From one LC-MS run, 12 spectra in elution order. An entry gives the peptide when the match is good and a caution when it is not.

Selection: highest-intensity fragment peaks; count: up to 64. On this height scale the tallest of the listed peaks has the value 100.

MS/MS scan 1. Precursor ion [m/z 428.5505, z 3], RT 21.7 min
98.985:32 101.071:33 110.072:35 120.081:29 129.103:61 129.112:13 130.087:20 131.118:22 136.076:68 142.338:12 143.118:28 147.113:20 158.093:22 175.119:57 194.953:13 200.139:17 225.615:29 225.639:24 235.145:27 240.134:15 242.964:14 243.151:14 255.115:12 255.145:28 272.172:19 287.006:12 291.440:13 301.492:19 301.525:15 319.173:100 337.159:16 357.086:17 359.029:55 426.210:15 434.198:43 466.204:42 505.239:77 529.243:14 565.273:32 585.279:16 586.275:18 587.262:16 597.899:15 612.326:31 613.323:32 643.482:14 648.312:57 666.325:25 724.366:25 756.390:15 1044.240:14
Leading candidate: [+57.0215]-AAHEVTLADGSR [weak]; else AAH[+57.0215]EVTLADGSR [very weak]
Too few site-determining ions to place the modification firmly.
What each peak is (first sequence):
y3+ 319.173
y5+ 505.239
b6-H2O+ 648.312
y1+ 175.119
y4+ 434.198
b4+ 466.204
imm. H 110.072
a1+ 101.071
b5+ 565.273
b6+ 666.325
y1-NH3+ 158.093
b3+ 337.159
imm. R 129.112

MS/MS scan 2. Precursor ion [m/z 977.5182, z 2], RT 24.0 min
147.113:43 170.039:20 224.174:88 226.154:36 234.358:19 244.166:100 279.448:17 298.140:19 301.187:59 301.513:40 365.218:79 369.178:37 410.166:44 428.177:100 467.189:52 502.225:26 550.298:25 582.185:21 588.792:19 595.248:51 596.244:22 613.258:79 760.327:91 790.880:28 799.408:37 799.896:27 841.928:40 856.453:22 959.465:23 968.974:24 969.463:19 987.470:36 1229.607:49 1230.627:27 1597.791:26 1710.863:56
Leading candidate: VAEETTRAEGK[+57.0215]PEAALPK [very weak]
What each peak is:
y2+ 244.166
b16+ 1710.863
b11+ 1229.607
y1+ 147.113
internal PEAA 369.178
b15++ 799.408
b9+ 987.470
y2-H2O+ 226.154
b15-NH3++ 790.880
b15+ 1597.791
internal PEA 298.140
b9-H2O+ 969.463

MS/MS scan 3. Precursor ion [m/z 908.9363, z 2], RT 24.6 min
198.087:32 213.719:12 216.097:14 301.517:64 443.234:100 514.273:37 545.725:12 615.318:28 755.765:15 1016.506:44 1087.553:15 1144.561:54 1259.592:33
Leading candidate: GSAVNQDGASSNLTAPNGR selected as M+1 [strong]
What each peak is:
y4+ 443.234
y12+ 1144.561
y10+ 1016.506
y5+ 514.273
y13+ 1259.592
b3-H2O+ 198.087
y6+ 615.318
y11+ 1087.553
b3+ 216.097

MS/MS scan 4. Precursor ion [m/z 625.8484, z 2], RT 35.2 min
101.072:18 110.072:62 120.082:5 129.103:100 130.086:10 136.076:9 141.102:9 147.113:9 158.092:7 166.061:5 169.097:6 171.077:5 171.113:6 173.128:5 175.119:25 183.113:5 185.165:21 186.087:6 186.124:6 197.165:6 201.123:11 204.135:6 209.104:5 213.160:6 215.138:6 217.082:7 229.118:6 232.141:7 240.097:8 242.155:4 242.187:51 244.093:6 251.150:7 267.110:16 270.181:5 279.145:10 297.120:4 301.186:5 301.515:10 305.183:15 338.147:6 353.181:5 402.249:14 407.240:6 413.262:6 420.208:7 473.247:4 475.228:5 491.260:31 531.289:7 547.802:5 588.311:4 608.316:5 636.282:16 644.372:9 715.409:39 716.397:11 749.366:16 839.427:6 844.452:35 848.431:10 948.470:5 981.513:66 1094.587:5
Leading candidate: [+57.0215]-VIHEALEGIGR [strong]
What each peak is:
a1+ 129.103
y9+ 981.513
imm. H 110.072
a2+ 242.187
y7+ 715.409
y8+ 844.452
y9++ 491.260
y1+ 175.119
internal HE 267.110
y4+ 402.249
y6+ 644.372
y5+ 531.289
y1-NH3+ 158.092
y2+ 232.141
internal IH 251.150
internal GI 171.113
internal HEA 338.147
b3+ 407.240
b2+ 270.181
y10+ 1094.587
y10++ 547.802

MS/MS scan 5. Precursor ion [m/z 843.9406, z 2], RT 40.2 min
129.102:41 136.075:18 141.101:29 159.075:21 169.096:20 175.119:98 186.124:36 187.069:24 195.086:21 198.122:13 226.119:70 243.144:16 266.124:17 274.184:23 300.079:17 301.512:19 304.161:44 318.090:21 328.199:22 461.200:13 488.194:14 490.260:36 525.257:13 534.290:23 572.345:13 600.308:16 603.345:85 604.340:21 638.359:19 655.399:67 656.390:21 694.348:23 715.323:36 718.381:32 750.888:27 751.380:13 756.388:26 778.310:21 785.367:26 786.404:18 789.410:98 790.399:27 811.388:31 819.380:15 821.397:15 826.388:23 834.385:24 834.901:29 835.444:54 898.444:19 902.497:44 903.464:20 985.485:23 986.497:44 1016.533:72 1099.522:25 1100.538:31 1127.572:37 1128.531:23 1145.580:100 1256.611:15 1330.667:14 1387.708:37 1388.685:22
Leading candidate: DALGK[+57.0215]ENIADLSVER [moderate]
What each peak is:
y10+ 1145.580
y1+ 175.119
y7+ 789.410
y5+ 603.345
y9+ 1016.533
y2+ 304.161
y8+ 902.497
y10-H2O+ 1127.572
y12+ 1387.708
y4+ 490.260
y6+ 718.381
b7+ 785.367
b2+ 187.069
y10-NH3+ 1128.531
a2+ 159.075
b5-NH3+ 525.257

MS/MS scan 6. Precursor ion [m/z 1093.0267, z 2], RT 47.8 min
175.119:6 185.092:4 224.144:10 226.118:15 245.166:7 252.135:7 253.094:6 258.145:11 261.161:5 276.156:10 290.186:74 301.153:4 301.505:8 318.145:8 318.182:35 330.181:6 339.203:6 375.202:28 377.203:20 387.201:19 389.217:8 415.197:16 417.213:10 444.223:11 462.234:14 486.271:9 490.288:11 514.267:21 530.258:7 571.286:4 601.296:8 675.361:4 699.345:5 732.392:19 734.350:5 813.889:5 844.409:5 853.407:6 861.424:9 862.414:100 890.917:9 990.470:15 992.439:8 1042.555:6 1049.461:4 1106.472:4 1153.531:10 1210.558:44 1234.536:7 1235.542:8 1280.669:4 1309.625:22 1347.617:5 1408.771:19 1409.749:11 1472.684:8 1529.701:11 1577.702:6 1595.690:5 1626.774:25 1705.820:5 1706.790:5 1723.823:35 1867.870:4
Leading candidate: [+57.0215]-LFGSPPGYVGYEEGGQLTEK [moderate]
What each peak is:
y16++ 862.414
a2+ 290.186
y11+ 1210.558
y16+ 1723.823
b2+ 318.182
b3+ 375.202
y15+ 1626.774
y12+ 1309.625
internal PPGYV 514.267
y3+ 377.203
y7+ 732.392
internal PPGY 415.197
y9+ 990.470
b4+ 462.234
y2-H2O+ 258.145
y14+ 1529.701
y4+ 490.288
b4-H2O+ 444.223
internal PGYV 417.213
y2+ 276.156
y10+ 1153.531
y8+ 861.424
internal PGY 318.145
y13+ 1472.684
internal PPG 252.135
y16-H2O++ 853.407
y16-H2O+ 1705.820
y15++ 813.889
y8-NH3+ 844.409
y16-NH3+ 1706.790
y18+ 1867.870
internal PPGYVG 571.286
y6+ 675.361
internal SP 185.092

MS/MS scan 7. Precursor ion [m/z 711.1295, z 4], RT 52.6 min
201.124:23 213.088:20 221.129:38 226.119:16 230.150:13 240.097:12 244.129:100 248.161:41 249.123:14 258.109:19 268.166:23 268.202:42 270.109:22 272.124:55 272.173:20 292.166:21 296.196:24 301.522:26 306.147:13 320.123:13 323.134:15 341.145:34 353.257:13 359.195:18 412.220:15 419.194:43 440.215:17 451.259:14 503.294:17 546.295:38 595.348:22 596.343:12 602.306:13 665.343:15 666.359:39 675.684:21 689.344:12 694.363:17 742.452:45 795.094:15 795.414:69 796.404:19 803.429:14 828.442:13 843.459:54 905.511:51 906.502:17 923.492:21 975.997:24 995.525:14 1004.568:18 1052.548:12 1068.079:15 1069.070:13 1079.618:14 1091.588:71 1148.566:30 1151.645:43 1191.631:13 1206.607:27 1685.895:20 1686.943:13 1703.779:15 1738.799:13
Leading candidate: ADATVTFGTYKPGLLVDPAKEYAGTVR selected as M+1 [strong]
What each peak is:
y10+ 1091.588
y16++ 843.459
y6+ 666.359
y10++ 546.295
b4-H2O+ 341.145
y11+ 1206.607
internal PGL 268.166
internal PGLLVD 595.348
y8+ 923.492
b3+ 258.109
y5+ 503.294
b5-H2O+ 440.215
internal DPAK 412.220
y20++ 1068.079
y22+++ 795.094
internal TFG 306.147
b3-H2O+ 240.097

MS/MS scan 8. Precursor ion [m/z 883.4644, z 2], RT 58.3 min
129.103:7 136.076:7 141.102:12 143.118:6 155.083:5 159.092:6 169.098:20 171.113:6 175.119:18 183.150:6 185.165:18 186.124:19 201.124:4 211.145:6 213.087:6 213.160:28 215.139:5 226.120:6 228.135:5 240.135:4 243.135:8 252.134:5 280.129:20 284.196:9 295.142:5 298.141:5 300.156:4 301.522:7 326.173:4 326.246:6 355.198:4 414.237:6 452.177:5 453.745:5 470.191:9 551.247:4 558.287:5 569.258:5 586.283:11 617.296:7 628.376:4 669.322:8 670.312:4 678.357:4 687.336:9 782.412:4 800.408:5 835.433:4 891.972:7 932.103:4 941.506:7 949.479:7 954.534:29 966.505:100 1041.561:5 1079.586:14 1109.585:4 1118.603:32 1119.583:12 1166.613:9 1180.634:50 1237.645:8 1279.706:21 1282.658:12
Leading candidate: GDEK[+57.0215]VTIPGFLTFER [very weak]; else [+57.0215]-GDEKVTIPGFLTFER [very weak]
Too few site-determining ions to place the modification firmly.
What each peak is (first sequence):
y8+ 966.505
y10+ 1180.634
y11+ 1279.706
y1+ 175.119
y9+ 1079.586
b5+ 586.283
b6+ 687.336
b4-NH3+ 470.191
b6-H2O+ 669.322
y8-NH3+ 949.479
internal EK[+57.0215]V 414.237
a5+ 558.287
b7+ 800.408
b5-NH3+ 569.258
b7-H2O+ 782.412
b6-NH3+ 670.312

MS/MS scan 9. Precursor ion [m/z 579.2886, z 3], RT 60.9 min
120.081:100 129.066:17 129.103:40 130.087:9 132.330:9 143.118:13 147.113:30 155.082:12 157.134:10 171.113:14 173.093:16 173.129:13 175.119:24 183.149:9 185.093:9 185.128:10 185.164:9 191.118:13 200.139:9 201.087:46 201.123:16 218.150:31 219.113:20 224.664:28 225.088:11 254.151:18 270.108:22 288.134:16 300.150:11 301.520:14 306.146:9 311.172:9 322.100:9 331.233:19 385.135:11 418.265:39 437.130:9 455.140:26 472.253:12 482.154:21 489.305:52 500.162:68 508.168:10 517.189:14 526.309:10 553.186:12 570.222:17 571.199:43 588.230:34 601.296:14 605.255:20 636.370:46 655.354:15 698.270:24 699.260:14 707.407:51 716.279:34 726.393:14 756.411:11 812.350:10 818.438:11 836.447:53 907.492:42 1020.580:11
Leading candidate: [+57.0215]-QTDDAQLAEAFASLAK [very weak]; else QTD[+57.0215]DAQLAEAFASLAK [very weak]
Too few site-determining ions to place the modification firmly.
What each peak is (first sequence):
imm. F 120.081
b4-NH3+ 500.162
y8+ 836.447
y5+ 489.305
y7+ 707.407
y6+ 636.370
internal AE 201.087
b5-NH3+ 571.199
y9+ 907.492
y1-H2O+ 129.103
y4+ 418.265
b6+ 716.279
b5+ 588.230
y2+ 218.150
y1+ 147.113
b6-H2O+ 698.270
b2-NH3+ 270.108
internal AF 219.113
y3+ 331.233
b5-H2O+ 570.222
internal FAS-H2O 288.134
internal AE-CO 173.093
y2-NH3+ 201.123
b6-NH3+ 699.260
b4+ 517.189
internal AF-CO 191.118
y8-H2O+ 818.438
b3-NH3+ 385.135
y10+ 1020.580
internal LA 185.128
b7-NH3+ 812.350
internal LA-CO 157.134
y1-NH3+ 130.087
y2-H2O+ 200.139
internal FAS 306.146

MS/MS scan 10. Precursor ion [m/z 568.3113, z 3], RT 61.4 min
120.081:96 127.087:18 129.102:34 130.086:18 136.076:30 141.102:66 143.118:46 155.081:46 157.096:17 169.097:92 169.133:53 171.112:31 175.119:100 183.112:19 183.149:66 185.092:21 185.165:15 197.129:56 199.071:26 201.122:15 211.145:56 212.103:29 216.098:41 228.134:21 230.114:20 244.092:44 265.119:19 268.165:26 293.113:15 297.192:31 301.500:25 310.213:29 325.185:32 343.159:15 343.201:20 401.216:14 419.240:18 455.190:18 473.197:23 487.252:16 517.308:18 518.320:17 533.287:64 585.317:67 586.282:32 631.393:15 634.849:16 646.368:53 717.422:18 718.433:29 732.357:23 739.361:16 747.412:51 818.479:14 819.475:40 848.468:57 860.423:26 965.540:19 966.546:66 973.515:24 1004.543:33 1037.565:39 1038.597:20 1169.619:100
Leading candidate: [+57.0215]-GETQILGVTTLNMLR [weak]; else GE[+57.0215]TQILGVTTLNMLR [very weak]
Too few site-determining ions to place the modification firmly.
What each peak is (first sequence):
y1+ 175.119
y4+ 533.287
y7+ 848.468
y5+ 646.368
y6+ 747.412
b2+ 244.092
a2+ 216.098
y9+ 1004.543
b5+ 586.282
b4+ 473.197
y3+ 419.240
b4-H2O+ 455.190
b7-NH3+ 739.361

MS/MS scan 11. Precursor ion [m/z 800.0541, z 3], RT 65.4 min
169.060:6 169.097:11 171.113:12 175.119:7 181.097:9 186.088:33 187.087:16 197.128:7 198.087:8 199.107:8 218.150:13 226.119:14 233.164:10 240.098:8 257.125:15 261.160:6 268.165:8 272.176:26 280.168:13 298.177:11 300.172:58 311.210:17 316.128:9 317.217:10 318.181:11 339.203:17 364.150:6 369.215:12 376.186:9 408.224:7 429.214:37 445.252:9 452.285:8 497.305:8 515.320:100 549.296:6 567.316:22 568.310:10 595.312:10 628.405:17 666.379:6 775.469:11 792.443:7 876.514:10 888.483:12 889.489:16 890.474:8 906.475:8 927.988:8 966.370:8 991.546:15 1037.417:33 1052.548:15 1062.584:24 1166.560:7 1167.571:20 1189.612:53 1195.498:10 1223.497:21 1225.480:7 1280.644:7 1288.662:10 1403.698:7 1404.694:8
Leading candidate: NAAETVNDEAWLADTFIPTVAK, carrying a sodium ion in place of a proton (+21.982 Da) at an undetermined site [strong]
What each peak is:
y5+ 515.320
b2+ 186.088
b10+ 1037.417
y10+ 1062.584
b11+ 1223.497
y6+ 628.405
y9+ 991.546
b3+ 257.125
y2+ 218.150
internal PTV-H2O 280.168
internal PTVA 369.215
y7+ 775.469
internal PTV 298.177
y3+ 317.217
y8+ 876.514
a11+ 1195.498
b3-NH3+ 240.098
y5-H2O+ 497.305
b9+ 966.370
b2-NH3+ 169.060
internal DTF 364.150

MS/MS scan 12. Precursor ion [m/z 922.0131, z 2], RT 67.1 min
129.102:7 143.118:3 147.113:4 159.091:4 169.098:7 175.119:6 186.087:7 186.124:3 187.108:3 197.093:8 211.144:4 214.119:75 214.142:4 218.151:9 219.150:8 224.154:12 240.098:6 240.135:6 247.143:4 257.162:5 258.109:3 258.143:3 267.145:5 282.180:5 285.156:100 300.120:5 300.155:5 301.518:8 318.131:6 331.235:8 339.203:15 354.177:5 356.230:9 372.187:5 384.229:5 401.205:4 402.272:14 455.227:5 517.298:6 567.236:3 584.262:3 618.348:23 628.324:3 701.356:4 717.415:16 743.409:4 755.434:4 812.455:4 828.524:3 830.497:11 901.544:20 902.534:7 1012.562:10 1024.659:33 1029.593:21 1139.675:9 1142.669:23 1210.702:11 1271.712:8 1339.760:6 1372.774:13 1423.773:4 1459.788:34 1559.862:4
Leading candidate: VNAVSTQ[+0.9840]IQALVTDALAK [very strong]
What each peak is:
b3+ 285.156
b2+ 214.119
y14+ 1459.788
y11+ 1142.669
y6+ 618.348
y10+ 1029.593
y9+ 901.544
y7+ 717.415
y4+ 402.272
y13+ 1372.774
y8+ 830.497
y10-NH3+ 1012.562
a4+ 356.230
y2+ 218.151
y12+ 1271.712
b2-NH3+ 197.093
y3+ 331.235
internal VS-H2O 169.098
y1-H2O+ 129.102
internal NA 186.087
y5+ 517.298
internal AVS-H2O 240.135
internal STQ[+0.9840] 318.131
b4+ 384.229
internal STQ[+0.9840]-H2O 300.120
b3-H2O+ 267.145
internal NAVS 372.187
internal DAL 300.155
a3+ 257.162
internal TDAL 401.205
y1+ 147.113
b7+ 701.356
internal AVS 258.143
a2+ 186.124
internal VS 187.108

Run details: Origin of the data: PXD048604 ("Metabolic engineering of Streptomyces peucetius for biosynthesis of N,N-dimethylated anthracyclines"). This sample is of Streptomyces peucetius subsp. caesius origin. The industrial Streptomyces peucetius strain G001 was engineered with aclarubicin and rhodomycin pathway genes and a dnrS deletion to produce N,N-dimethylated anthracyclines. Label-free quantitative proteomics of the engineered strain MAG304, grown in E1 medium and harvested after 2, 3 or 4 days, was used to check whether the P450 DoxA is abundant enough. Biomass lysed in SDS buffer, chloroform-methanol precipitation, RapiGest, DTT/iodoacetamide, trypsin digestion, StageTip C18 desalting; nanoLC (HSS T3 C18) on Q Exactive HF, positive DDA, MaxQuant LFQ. Enzyme: trypsin. Tandem mass spectra were obtained on Q Exactive HF by means of HCD fragmentation.